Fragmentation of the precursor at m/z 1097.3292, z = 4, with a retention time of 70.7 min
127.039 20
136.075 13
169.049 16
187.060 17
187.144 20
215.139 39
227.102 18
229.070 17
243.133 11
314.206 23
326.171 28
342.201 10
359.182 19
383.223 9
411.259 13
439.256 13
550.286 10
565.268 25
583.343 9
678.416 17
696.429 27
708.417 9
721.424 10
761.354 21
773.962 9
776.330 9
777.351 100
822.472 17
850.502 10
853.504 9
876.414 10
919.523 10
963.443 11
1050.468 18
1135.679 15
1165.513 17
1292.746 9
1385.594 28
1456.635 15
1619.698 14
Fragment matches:
565.268  y(4)
777.351  y(6)
876.414  y(7)
963.443  y(8)
1050.468  y(9)
1165.513  y(10)
1385.594  y(12)
1456.635  y(13)
1619.698  y(14)
215.139  b(2)
314.206  b(3)
411.259  b(4)
583.343  b(6)
696.429  b(7)
1135.679  b(11)
359.182  y(2)-H2O
678.416  b(7)-H2O
187.144  a(2)
227.102  internal-EP
243.133  internal-LE
326.171  internal-PEV
342.201  internal-LEV
439.256  internal-VIEP
136.075  imm. Y
Hits: {"TIVPATLPQLTPTLVSLLEVIEPEVLYAGYDSSVPDSTW(+15.99)R": 0.35}

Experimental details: Origin (species): Homo sapiens. Conditions of this sample: strain: Flp-In 293 T-REx; material: cells; genotype: BirA*-GR3KR SUMOylation-deficient glucocorticoid receptor (K277,293,703R), tetracycline-inducible; treatment: dexamethasone; time: 6 h; extract: Strep-Tactin biotin pull-down. The proteins were cleaved with trypsin. Fragmentation by HCD; spectra measured on LTQ Orbitrap Elite.